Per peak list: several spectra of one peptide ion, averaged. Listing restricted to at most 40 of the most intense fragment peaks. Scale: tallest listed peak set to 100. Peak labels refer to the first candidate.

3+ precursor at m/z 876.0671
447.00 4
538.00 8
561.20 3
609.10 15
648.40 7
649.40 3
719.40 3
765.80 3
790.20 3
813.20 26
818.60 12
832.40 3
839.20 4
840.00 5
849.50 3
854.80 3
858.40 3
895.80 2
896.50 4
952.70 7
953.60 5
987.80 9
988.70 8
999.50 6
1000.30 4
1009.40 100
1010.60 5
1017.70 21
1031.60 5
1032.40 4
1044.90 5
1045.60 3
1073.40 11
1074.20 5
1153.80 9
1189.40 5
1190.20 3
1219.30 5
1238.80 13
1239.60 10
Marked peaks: 538.00 = b4 | 609.10 = b5 | 765.80 = y14^2 | 813.20 = y23^3 | 1009.40 = y19^2 | 1031.60 = y9 | 1032.40 = y9 iso1 | 1044.90 = y20^2 | 1073.40 = y21^2 | 1153.80 = y22^2 | 1219.30 = y23^2
Best match: [Acetyl]-M[Oxidation]MC[Carbamidomethyl]GAPSATMPATTETQEIADKVK (prob. 0.60); or [Acetyl]-MM[Oxidation]C[Carbamidomethyl]GAPSATMPATTETQEIADKVK (prob. 0.30)
Protein: Cystatin-B (Cstb, P01041); Location: 1-24; Organism: Rattus norvegicus

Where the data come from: Organism: Rattus norvegicus. The peptide ions were fragmented by CID. Fragment m/z values are accurate only to about 0.5.